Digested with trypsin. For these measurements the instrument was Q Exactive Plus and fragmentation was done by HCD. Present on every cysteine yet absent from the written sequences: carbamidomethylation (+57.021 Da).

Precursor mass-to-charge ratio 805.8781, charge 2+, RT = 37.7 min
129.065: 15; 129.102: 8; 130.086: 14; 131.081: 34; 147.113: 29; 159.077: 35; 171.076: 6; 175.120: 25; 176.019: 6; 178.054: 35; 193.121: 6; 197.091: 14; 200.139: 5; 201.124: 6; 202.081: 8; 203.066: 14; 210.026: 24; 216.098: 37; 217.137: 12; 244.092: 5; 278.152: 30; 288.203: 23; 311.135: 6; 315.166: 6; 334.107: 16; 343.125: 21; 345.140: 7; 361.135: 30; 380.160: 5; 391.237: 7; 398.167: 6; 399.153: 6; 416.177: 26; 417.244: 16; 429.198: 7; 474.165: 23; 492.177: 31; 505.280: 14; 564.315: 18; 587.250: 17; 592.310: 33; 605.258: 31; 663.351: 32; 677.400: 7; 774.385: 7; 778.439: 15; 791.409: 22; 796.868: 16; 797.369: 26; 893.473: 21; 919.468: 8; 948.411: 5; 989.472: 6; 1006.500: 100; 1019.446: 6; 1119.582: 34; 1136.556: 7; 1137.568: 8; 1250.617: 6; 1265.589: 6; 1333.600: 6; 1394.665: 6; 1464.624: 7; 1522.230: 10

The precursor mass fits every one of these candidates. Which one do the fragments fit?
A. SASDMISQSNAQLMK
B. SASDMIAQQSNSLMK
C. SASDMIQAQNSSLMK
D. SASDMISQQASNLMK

Selected: D, SASDMISQQASNLMK.

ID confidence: 99%
Assignments:
y9: 1006.50
int SQ: 216.10
b2: 159.08
y10: 1119.58
a2: 131.08
y5: 592.31
y6: 663.35
b6: 605.26
b5: 492.18
y2: 278.15
b4: 361.14
y1: 147.11
prec-NH3++: 797.37
b5-H2O: 474.17
y7: 791.41
b4-H2O: 343.13
b6-H2O: 587.25
prec-H2O++: 796.87
int SDM: 334.11
y4: 505.28
int SD: 203.07
y1-NH3: 130.09
y1-H2O: 129.10
y8: 919.47
int SN: 202.08
y3: 391.24
y7-NH3: 774.39
int IS: 201.12
b10: 1019.45
y11: 1250.62
y9-NH3: 989.47
b13: 1333.60
int SNL: 315.17
b9: 948.41